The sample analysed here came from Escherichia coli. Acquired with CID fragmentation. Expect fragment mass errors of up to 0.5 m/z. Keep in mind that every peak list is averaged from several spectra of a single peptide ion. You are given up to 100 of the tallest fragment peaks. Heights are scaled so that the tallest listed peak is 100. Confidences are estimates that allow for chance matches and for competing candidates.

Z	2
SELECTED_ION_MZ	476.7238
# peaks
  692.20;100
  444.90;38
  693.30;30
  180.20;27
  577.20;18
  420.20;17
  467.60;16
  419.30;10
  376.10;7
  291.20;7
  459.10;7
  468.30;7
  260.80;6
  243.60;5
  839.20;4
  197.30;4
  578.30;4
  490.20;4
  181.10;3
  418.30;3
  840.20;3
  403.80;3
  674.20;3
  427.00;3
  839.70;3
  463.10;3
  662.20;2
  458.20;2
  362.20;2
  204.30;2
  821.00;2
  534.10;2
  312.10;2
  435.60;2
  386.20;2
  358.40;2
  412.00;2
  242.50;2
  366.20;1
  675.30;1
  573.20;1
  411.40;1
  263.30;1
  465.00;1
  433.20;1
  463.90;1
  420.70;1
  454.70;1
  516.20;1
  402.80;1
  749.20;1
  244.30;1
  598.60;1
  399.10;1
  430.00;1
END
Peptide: LM[Oxidation]DSAGASGK
Probability correct: 0.99
Other contenders: none
Modifications: oxidation on M2; Chemical formula: C37H65N11O16S; Calculated monoisotopic mass: 951.4331 Da; Matched intensity: 70%; Residues the ladder does not order: S8-K10
Matched peaks: y_8 (692.20), b_4-H2O (444.90), y_8 iso1 (693.30), y_7 (577.20), y_9^2 (420.20), precursor-H2O^2 (467.60), y_5 (419.30), b_3 (376.10), y_3 (291.20), y_9 (839.20), y_7 iso1 (578.30), y_6 (490.20), y_8-H2O (674.20), b_4 (463.10), b_7 (662.20), y_4 (362.20)